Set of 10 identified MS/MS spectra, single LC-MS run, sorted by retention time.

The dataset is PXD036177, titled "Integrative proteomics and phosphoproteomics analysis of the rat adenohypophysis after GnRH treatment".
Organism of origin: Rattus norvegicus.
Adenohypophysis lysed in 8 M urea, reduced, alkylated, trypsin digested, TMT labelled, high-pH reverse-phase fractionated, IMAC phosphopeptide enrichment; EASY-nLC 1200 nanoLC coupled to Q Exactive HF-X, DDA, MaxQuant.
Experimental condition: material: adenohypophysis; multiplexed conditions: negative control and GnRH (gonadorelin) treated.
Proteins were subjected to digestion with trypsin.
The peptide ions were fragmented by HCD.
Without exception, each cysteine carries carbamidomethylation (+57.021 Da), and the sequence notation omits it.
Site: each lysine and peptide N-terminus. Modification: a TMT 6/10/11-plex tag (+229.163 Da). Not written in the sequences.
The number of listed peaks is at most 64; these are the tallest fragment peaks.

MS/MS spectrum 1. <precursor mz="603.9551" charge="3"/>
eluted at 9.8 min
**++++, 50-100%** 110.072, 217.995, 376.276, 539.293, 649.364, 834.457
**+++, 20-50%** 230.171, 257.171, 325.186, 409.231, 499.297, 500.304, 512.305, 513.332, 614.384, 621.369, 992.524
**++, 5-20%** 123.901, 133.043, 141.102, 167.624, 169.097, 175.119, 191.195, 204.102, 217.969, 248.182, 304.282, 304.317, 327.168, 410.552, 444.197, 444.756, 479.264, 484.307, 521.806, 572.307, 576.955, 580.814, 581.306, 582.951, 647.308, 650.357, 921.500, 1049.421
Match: GACENCGAM(ox)THK
Conf.: 0.90
Calculated monoisotopic mass: 1808.8374 Da
From protein: Pre-mRNA-splicing factor SLU7 (Slu7, Q80ZG5)
Order not fixed by the main ion series: G1-E4, N5-A8
Peak identities:
mz,ion
110.07,imm(H)
133.04,imm(C(cam))
230.17,whole tag
257.17,y2(2+)
376.28,y1
513.33,y2
614.38,y3
647.31,b4
1049.42,b8

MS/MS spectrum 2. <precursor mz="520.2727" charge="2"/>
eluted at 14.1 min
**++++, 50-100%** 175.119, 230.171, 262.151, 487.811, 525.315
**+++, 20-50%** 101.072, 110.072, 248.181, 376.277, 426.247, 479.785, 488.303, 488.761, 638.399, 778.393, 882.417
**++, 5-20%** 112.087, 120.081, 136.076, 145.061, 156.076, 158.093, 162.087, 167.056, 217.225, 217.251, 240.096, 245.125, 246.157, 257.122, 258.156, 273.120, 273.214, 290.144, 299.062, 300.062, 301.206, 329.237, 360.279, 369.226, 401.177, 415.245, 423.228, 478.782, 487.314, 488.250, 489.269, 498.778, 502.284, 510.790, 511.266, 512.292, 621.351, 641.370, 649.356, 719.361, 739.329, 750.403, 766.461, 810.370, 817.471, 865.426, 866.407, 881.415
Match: ANSFESR
Conf.: 0.98
Calculated monoisotopic mass: 1038.5297 Da
Order not fixed by the main ion series: none
Peak identities:
mz,ion
112.09,imm(R-NH3)
120.08,imm(F)
158.09,y1-NH3
175.12,y1
230.17,whole tag
245.13,y2-NH3
262.15,y2
273.21,a1
301.21,b1
415.25,b2
502.28,b3
511.27,precursor-H2O(2+)
649.36,b4
739.33,y6
750.40,a5
778.39,b5
865.43,b6

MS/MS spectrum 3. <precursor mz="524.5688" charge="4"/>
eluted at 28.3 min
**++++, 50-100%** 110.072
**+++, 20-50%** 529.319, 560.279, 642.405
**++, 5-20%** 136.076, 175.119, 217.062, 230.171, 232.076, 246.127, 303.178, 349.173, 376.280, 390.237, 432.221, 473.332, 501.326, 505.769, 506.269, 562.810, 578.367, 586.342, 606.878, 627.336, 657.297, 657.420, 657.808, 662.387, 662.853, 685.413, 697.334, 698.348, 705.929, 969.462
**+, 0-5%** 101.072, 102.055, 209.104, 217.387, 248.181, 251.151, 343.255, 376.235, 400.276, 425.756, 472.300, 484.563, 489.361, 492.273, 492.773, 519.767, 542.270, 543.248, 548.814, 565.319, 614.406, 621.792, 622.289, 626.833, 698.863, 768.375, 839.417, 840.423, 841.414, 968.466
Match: IENVPTGPNNKPK
Conf.: 0.90
Calculated monoisotopic mass: 2094.2406 Da
From protein: Peptidyl-prolyl cis-trans isomerase (Ppih, A6JZN2)
Order not fixed by the main ion series: P5-T6, P8-K11
Peak identities:
mz,ion
102.06,imm(E)
230.17,whole tag
343.26,b1
376.28,y1
472.30,b2
473.33,y2
578.37,y6(2+)
586.34,b3
606.88,y7(2+)
657.42,a4
685.41,b4
705.93,y9(2+)
Likely interfering peptide: IGELHACIEAAHQEQR (4+, m/z 523.52): y1 175.12, y2 303.18, b2 400.28, y3 432.22, b3 529.32, y4 560.28, b4 642.41, y6 768.38, y7 839.42

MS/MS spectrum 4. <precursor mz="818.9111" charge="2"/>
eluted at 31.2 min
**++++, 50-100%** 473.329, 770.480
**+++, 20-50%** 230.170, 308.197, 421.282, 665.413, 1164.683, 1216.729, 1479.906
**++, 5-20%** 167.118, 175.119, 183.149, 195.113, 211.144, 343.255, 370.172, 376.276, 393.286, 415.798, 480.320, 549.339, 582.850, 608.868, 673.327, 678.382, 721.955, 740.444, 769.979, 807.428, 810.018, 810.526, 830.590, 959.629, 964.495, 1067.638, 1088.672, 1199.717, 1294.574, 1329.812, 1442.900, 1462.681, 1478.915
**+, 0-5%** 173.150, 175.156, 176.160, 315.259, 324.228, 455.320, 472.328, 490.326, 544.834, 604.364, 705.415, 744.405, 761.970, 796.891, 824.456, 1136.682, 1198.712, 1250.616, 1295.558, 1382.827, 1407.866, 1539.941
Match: LFNTSGDATNPDR
Conf.: 0.90
Calculated monoisotopic mass: 1635.8056 Da
Order not fixed by the main ion series: S5-D7, A8-N10, P11-D12
Peak identities:
mz,ion
175.12,y1
230.17,whole tag
315.26,a1
343.26,b1
370.17,y3-NH3
490.33,b2
604.36,b3
673.33,y6
705.42,b4
964.50,b7
1250.62,b10
1294.57,y12

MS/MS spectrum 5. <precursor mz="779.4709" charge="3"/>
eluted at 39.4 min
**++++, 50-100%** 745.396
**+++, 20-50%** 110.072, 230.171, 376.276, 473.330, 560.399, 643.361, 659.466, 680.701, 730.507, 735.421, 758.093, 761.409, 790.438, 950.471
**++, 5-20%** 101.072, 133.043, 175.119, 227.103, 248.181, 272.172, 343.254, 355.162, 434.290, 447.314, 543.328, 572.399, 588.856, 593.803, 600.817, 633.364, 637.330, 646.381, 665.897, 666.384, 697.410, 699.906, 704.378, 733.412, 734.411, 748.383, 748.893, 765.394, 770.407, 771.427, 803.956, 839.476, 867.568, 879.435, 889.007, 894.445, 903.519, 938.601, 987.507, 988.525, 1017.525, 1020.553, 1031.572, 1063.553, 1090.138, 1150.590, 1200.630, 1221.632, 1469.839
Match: KGPEDTAQLAHAVLAK
Conf.: 0.99
Calculated monoisotopic mass: 2335.3832 Da
From protein: Syntaxin-binding protein 2 (Stxbp2, Q62753)
Order not fixed by the main ion series: K1-Q8
Peak identities:
mz,ion
101.07,imm(Q)
110.07,imm(H)
230.17,whole tag
376.28,y1
434.29,y6(2+)
447.31,y2
560.40,y3
643.36,b8(2+)
659.47,y4
699.91,b9(2+)
730.51,y5
735.42,b10(2+)
803.96,b11(2+)
839.48,b12(2+)
867.57,y6
889.01,b13(2+)
938.60,y7
1469.84,b10

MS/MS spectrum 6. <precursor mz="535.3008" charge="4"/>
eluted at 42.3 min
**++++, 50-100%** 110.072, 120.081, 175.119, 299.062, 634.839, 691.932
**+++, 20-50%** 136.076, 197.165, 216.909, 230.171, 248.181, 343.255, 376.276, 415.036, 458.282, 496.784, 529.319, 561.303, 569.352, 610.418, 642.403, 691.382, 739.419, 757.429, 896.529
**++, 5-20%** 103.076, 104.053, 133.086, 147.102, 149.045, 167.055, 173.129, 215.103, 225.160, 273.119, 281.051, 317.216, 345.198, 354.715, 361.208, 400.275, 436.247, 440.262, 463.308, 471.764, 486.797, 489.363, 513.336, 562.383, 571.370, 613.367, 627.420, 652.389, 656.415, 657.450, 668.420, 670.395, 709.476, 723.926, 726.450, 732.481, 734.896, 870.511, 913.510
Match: LPETSLFETEETRK
Conf.: 0.99
Calculated monoisotopic mass: 2137.1672 Da
Order not fixed by the main ion series: P2-E3, T9-E11, T12-R13
Peak identities:
mz,ion
120.08,imm(F)
230.17,whole tag
317.22,y3(2+)
343.26,b1
376.28,y1
496.78,y6(2+)
561.30,y7(2+)
569.35,b3
634.84,y8(2+)
642.40,a4
652.39,b4-H2O
670.40,b4
691.38,y9(2+)
734.90,y10(2+)
739.42,b5-H2O
757.43,b5
870.51,b6

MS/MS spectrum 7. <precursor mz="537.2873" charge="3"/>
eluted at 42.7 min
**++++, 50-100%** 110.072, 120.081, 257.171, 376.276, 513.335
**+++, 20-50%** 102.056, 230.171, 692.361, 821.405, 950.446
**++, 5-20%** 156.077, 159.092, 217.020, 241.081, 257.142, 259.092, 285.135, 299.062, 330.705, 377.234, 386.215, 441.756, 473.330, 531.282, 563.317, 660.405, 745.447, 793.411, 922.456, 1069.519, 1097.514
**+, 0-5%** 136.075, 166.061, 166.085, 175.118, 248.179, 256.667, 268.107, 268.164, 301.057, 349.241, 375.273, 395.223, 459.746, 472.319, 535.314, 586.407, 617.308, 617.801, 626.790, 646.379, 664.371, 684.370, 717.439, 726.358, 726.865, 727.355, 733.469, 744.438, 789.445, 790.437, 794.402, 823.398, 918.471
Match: FWEEEFHK
Conf.: 0.99
Calculated monoisotopic mass: 1608.8342 Da
Order not fixed by the main ion series: none
Peak identities:
mz,ion
102.06,imm(E)
110.07,imm(H)
120.08,imm(F)
159.09,imm(W)
230.17,whole tag
241.08,int(EE-H2O)
257.14,int(FH-CO)
257.17,y2(2+)
259.09,int(EE)
285.14,int(FH)
330.71,y3(2+)
349.24,a1
376.28,y1
377.23,b1
395.22,y4(2+)
459.75,y5(2+)
513.34,y2
531.28,precursor-H2O(3+)
563.32,b2
617.31,y7(2+)
660.41,y3
664.37,a3
692.36,b3
789.45,y4
793.41,a4
821.41,b4
922.46,a5
950.45,b5
1069.52,a6
1097.51,b6

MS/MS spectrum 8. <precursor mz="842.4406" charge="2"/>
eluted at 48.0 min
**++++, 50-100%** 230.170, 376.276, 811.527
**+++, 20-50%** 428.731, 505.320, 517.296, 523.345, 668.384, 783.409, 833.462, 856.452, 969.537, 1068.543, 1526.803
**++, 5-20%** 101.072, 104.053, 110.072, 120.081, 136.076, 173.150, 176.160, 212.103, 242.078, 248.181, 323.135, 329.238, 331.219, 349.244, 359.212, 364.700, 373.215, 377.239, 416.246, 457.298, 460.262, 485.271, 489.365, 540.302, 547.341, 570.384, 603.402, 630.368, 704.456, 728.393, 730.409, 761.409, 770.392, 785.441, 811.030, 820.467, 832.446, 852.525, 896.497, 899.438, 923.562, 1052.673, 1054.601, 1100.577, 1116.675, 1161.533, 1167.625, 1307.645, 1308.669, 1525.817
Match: FYTEEFDFK
Conf.: 0.99
Calculated monoisotopic mass: 1682.8598 Da
Order not fixed by the main ion series: T3-E4, F6-D7
Peak identities:
mz,ion
120.08,imm(F)
136.08,imm(Y)
230.17,whole tag
349.24,a1
376.28,y1
377.24,b1
523.35,y2
540.30,b2
770.39,b4
785.44,y4
899.44,b5
1161.53,b7
1307.65,y8

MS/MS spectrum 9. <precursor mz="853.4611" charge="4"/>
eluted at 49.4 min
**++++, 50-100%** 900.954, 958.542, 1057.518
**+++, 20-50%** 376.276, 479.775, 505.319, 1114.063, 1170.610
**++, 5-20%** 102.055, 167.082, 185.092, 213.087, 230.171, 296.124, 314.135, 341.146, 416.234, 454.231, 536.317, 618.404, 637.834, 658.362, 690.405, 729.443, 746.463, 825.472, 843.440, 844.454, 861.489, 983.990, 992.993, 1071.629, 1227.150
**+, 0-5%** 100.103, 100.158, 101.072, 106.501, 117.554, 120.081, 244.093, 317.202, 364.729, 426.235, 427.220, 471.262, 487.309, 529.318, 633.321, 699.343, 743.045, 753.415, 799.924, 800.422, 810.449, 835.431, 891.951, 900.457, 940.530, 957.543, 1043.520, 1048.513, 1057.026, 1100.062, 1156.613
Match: ADLEPESFRPNLSDPSELLLPDQIEK
Conf.: 0.99
Calculated monoisotopic mass: 3409.8023 Da
From protein: Oxidation resistance protein 1 (Oxr1, Q4V8B0)
Order not fixed by the main ion series: A1-D2, P5-R9, P10-L12, P15-S16
Peak identities:
mz,ion
101.07,imm(Q)
102.06,imm(E)
120.08,imm(F)
167.08,int(PS-H2O)
185.09,int(PS)
213.09,int(DP)
230.17,whole tag
244.09,int(DQ)
296.12,int(PES-H2O)
314.14,int(PES)
341.15,int(PDQ)
364.73,y4-H2O(2+)
376.28,y1
416.23,b2
427.22,int(PSEL)
454.23,int(LPDQ)
471.26,y6-NH3(2+)
479.78,y6(2+)
487.31,y2-H2O
505.32,y2
529.32,b3
536.32,y7(2+)
618.40,y3
637.83,b9(2+)
658.36,b4
746.46,y4
799.92,b12(2+)
800.42,b12(2+) 13C
843.44,b13(2+)
861.49,y5
891.95,b14-H2O(2+)
900.95,b14(2+)
940.53,y6-H2O
958.54,y6
983.99,b16-H2O(2+)
992.99,b16(2+)
1048.51,b17-H2O(2+)
1057.52,b17(2+)
1071.63,y7
1114.06,b18(2+)
1170.61,b19(2+)
1227.15,b20(2+)

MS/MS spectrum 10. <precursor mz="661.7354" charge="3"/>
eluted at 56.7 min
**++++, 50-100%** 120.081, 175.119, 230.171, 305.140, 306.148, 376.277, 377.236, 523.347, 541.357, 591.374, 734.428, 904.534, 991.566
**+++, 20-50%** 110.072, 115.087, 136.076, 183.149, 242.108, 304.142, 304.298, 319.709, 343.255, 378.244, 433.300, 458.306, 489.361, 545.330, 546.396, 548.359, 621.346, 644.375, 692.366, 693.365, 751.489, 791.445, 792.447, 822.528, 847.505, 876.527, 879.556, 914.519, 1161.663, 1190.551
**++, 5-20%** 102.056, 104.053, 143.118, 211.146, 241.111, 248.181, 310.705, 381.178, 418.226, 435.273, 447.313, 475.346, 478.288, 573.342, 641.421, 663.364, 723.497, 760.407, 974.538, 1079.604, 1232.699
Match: LPTPIAGLDNTILFLR
Conf.: 0.99
Calculated monoisotopic mass: 1982.1767 Da
From protein: LIM and calponin homology domains 1 (Limch1, A0A8I5XVC5)
Order not fixed by the main ion series: P2-T3, P4-I5, N10-I12, F14-L15
Peak identities:
mz,ion
120.08,imm(F)
175.12,y1
230.17,whole tag
343.26,b1
435.27,y3
523.35,b3-H2O
541.36,b3
548.36,y4
723.50,a5
751.49,b5
822.53,b6
876.53,y7
879.56,b7
974.54,y8-NH3
991.57,y8
1161.66,y10
1232.70,y11